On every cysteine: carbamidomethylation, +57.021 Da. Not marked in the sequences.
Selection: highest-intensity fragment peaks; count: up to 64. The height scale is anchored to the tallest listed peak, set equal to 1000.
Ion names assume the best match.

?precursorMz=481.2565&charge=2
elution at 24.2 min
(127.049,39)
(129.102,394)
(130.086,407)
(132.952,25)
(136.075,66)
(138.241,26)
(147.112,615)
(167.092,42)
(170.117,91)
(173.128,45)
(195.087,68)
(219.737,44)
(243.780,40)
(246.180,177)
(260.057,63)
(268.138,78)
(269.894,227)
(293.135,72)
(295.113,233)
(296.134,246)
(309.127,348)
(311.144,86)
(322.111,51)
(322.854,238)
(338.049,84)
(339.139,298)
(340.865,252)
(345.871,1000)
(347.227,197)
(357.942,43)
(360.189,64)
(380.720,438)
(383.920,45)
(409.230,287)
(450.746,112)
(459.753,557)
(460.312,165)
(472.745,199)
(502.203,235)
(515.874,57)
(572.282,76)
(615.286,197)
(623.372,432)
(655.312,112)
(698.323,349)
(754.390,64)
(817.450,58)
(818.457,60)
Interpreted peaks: 147.11 [y1], 246.18 [y2], 347.23 [y3], 460.31 [y4], 623.37 [y5], 380.72 [y6 2+], 817.45 [y7], 409.23 [y7 2+], 339.14 [b3], 502.20 [b4], 615.29 [b5], 129.10 [y1-H2O], 130.09 [y1-NH3], 698.32 [b6-H2O], 311.14 [a3], 472.75 [precursor-NH3 2+], 167.09 [int GH-CO], 195.09 [int GH], 136.08 [Imm-Y], 818.46 [y7 isotope]
Sequence: (+43.01)-TGHYLTVK (99%)
Matched intensity: 52%
Backbone bonds with an ion: 7 of 7
Protein: ATP-dependent RNA helicase DHX15 (DHX15, O43143)
Species: Homo sapiens
Measured neutral mass: 960.498 Da
Residues the ladder does not order: none

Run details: Sample origin: Homo sapiens. Recorded for this sample: run type: fraction series; strain: HEK293; material: cells; dose: 1 mg peptide; fraction: 05. The sample was digested using trypsin. The fragmentation method was HCD.